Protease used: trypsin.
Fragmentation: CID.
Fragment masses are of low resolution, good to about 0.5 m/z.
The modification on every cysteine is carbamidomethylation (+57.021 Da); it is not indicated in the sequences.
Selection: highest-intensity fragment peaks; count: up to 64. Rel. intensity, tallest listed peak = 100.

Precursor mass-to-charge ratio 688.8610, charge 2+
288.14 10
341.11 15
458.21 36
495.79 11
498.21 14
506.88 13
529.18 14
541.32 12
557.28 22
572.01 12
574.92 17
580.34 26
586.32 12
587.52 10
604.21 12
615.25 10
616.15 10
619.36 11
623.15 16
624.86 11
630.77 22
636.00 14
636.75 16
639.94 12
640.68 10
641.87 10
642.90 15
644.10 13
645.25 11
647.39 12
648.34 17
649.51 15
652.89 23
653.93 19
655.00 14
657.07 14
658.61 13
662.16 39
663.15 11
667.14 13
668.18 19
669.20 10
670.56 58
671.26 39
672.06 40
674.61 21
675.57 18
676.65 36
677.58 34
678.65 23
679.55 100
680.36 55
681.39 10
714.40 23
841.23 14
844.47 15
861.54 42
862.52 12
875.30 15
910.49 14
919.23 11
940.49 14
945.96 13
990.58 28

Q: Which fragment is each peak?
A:
679.55,precursor-H2O²⁺
861.54,y7
458.21,y4
990.58,y8
714.40,y6
498.21,b5-H2O
586.32,y5
862.52,y7 isotope
288.14,y2

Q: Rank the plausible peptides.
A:
1. ESGLEFQQGLIR, probability 0.99